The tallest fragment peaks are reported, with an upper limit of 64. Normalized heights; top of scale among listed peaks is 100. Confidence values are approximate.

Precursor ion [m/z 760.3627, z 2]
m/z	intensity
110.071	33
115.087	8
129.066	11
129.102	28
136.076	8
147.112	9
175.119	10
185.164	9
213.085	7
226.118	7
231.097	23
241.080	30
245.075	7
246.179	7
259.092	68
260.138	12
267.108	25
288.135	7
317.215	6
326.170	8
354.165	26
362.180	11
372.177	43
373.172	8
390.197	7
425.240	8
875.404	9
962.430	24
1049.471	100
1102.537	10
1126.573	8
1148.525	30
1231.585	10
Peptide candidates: {"EELVSSDELQQDK": "99%"}
Modified residues: none
Mass error: +3.9 ppm
Share of listed intensity explained: 67%
Backbone bonds with an ion: 7 of 12
Observed mass: 1518.711 Da
Order not fixed by the main ion series: D7-Q10, Q11-D12
Annotation: y1-H2O 129.102; y1 147.112; a2 231.097; b2-H2O 241.080; internal DE 245.075; b2 259.092; b3-H2O 354.165; b3 372.177; y3-NH3 373.172; y3 390.197; y7 875.404; y8 962.430; y9 1049.471; y10 1148.525

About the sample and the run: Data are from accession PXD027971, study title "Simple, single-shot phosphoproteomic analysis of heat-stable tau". Species in the dataset: Macaca mulatta and Rattus norvegicus. Sample details: material: dorsolateral prefrontal cortex; time: 28.6 years of age; age group: aged; extract: heat-stable fraction, total lysate (unenriched). Protein cleavage by trypsin. Instrument = Q Exactive.